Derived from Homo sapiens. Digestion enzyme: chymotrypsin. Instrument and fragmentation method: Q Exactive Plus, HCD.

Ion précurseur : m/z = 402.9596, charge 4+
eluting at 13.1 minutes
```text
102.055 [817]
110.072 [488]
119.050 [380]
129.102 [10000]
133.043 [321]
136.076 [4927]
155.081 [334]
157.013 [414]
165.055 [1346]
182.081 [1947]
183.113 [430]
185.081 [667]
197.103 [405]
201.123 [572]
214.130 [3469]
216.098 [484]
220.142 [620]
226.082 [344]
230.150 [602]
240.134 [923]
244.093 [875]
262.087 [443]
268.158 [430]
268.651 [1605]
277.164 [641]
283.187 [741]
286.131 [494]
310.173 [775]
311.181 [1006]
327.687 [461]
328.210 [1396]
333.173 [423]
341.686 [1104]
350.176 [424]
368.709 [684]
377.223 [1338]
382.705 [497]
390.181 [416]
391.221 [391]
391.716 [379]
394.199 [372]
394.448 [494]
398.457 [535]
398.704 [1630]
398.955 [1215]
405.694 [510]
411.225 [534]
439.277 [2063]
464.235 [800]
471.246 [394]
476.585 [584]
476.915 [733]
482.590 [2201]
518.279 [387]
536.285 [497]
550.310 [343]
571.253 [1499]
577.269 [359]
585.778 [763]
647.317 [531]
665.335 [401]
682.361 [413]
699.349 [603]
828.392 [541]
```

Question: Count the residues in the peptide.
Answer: 13 residues in total.

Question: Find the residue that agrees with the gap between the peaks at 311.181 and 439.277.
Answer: Gap 128.096: lysine (K), residue mass 128.095.

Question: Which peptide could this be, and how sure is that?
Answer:
- RGPKNEVEKC[Carbamidomethyl]TKY: very high

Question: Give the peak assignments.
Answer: imm. E (102.055) | imm. C(cam) (133.043) | imm. Y (136.076) | int. GP (155.081) | y1 (182.081) | b2-NH3 (197.103) | b2 (214.130) | int. NE-CO (216.098) | b4²⁺ (220.142) | int. NE-H2O (226.082) | int. TK (230.150) | int. NE (244.093) | int. C[Carbamidomethyl]T (262.087) | b5-H2O²⁺ (268.158) | b5-NH3²⁺ (268.651) | b5²⁺ (277.164) | a3 (283.187) | y4²⁺ (286.131) | y2 (310.173) | b3 (311.181) | b6-NH3²⁺ (333.173) | b6²⁺ (341.686) | y5²⁺ (350.176) | b7-NH3²⁺ (382.705) | int. KC[Carbamidomethyl]T (390.181) | b7²⁺ (391.221) | y3-NH3 (394.199) | p-H2O⁴⁺ (398.457) | p-NH3⁴⁺ (398.704) | p-NH3⁴⁺+i (398.955) | y6-H2O²⁺ (405.694) | y3 (411.225) | b4 (439.277) | y7²⁺ (464.235) | b12³⁺ (476.585) | b12³⁺+i (476.915) | int. KC[Carbamidomethyl]TK (518.279) | y4 (571.253) | y9-NH3²⁺ (577.269) | y9²⁺ (585.778) | b6-NH3 (665.335) | b6 (682.361) | y5 (699.349) | y6 (828.392)

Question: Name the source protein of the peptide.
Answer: Vigilin (HDLBP, Q00341), residues 557 to 569.

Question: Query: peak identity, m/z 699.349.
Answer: m/z 699.349 is assigned as y5, that is, the last 5 residues (KCTKY), charge 1+.

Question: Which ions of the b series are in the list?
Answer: b2, b3, b4, b5, b6, b7 and b12.